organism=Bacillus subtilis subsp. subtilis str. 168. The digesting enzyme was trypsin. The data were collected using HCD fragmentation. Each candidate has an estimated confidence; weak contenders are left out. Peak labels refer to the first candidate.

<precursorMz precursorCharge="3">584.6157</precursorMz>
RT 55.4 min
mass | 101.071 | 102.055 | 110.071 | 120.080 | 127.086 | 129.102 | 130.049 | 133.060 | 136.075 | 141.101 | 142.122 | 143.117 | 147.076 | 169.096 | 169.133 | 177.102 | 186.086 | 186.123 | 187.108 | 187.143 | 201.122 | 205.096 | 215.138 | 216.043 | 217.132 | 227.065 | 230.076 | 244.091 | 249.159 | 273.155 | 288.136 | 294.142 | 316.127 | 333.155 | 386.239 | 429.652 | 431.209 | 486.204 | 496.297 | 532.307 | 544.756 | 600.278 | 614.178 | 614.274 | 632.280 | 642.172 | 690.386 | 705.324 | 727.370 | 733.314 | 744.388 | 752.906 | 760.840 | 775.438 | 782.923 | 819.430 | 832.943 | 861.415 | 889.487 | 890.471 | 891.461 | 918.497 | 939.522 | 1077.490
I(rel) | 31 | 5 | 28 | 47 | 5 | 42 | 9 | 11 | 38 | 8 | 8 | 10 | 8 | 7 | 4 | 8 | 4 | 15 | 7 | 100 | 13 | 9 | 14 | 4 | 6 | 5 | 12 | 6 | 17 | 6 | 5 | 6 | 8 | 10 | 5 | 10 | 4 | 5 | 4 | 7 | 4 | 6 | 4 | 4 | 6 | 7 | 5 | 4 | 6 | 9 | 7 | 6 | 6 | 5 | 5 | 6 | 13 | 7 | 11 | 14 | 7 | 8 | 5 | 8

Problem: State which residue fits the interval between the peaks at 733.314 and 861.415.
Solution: Measured gap 128.101 versus residue mass 128.095: a match to lysine (K).

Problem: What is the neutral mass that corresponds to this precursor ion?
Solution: From (m/z − 1.00728) × 3 we get 1750.825 Da.

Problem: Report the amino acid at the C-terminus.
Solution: Alanine, written A.

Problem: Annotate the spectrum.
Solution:
y_2 +GA: 147.076
y_3 +F: 294.142
y_4 +H: 431.209
y_6 2+ +SG: 288.136
y_7 +G: 632.280
y_8 +T: 733.314
y_9 +K: 861.415
y_11 +SE: 1077.490
y_14 2+ +GFQ: 705.324
b_2 +TL: 215.138
y_7-H2O: 614.274
y_15-NH3 2+: 760.840
a_2: 187.143
int(QGF): 333.155
Q immonium: 101.071
E immonium: 102.055
H immonium: 110.071
F immonium: 120.080

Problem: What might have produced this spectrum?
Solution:
  TLQGFQSEKTGSGHFGA (prob. 0.99)

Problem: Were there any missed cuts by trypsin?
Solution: Total missed: 1 (after K9).

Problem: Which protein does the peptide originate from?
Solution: Probable capsular polysaccharide biosynthesis protein YwqC (ywqC, P96715), residues 232 to 248.

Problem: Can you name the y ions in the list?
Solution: y2, y3, y4, y6, y7, y8, y9, y11 and y14.

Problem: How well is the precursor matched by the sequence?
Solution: Taking 584.6164 as the calculated m/z, the error equals -1.2 ppm.